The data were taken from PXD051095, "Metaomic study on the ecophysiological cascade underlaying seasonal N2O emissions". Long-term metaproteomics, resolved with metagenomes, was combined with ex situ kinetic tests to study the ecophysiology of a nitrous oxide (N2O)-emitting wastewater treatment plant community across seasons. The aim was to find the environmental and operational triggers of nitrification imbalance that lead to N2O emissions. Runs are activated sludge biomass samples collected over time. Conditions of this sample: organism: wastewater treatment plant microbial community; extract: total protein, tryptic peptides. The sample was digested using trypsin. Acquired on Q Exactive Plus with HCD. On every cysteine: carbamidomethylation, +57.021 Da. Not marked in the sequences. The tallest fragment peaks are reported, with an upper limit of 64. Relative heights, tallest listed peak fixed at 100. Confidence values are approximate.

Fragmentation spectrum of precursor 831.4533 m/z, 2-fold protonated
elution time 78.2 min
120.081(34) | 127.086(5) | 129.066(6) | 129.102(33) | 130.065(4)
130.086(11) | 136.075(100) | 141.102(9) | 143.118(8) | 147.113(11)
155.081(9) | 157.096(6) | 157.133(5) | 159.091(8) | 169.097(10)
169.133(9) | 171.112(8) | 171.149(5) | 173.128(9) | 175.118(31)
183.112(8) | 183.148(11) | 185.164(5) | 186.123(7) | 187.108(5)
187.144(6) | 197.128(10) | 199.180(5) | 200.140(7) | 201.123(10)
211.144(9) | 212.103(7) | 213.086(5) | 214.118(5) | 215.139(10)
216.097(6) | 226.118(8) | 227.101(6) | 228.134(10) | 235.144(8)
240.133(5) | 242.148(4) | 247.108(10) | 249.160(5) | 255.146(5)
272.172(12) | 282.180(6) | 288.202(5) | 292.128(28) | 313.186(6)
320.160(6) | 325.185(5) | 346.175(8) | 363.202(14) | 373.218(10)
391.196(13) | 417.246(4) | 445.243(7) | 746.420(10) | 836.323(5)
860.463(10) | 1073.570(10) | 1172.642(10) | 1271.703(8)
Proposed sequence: AGYVVVNVNPLYTPR (prob. 99%)
Modifications: none
Mass error: -1.0 ppm
Share of listed intensity explained: 42%
Bond coverage: 10 of 14
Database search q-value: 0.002
Stretches of unproven order: A1-G2, N7-V8, P10-Y12
Assignments: {"175.118": "y1", "272.172": "y2", "373.218": "y3", "746.420": "y6", "860.463": "y7", "1073.570": "y9", "1172.642": "y10", "1271.703": "y11", "129.066": "b2", "292.128": "b3", "391.196": "b4", "255.146": "y2-17", "363.202": "a4", "313.186": "int. VVN", "320.160": "int. GYV", "325.185": "int. NPL", "136.075": "imm Y"}